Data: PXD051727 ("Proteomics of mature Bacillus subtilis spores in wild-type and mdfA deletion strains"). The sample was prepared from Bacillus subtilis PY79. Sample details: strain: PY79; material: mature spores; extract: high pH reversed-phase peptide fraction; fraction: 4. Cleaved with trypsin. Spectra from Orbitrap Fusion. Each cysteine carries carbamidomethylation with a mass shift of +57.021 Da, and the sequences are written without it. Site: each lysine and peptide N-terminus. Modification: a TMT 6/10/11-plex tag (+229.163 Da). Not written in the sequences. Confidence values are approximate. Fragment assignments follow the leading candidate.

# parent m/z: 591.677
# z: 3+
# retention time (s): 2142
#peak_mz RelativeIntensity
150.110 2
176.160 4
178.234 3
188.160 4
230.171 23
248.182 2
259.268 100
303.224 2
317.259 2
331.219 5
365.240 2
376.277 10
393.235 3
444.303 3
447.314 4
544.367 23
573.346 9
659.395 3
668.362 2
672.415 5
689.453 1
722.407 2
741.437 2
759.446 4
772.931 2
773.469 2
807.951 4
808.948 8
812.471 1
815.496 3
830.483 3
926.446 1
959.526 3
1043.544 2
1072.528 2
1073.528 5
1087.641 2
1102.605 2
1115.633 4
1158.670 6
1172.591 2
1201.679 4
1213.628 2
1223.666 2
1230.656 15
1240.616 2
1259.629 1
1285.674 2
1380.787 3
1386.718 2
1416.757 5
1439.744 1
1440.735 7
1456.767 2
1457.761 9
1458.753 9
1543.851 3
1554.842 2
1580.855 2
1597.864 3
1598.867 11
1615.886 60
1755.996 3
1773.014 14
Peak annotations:
- 376.277: y1 +K
- 1380.787: y7
- 393.235: b1 +Y
- 668.362: b3 +FQ
- 926.446: b5 +EE
- 365.240: a1
- 1773.014: precursor
- 230.171: tag ion
Proposed sequence: YFQEENKK (confidence 0.90)
Mods: only the fixed ones | Elemental formula: C73[13C]12H132N15[15N]3O22 | Protein: Inosine-5'-monophosphate dehydrogenase (guaB, P21879) | Species: Bacillus subtilis | Residues the ladder does not order: F2-Q3, N6-K7
Probably mixed in: TIEVSAERDPAK (3+), giving b2 444.303, y2 447.314, y3 544.367, b3 573.346, y4 659.395, b4 672.415, b5 759.446, y5 815.496, b6 830.483, b7 959.526, y8 1102.605, b8 1115.633, y9 1201.679, b9 1230.656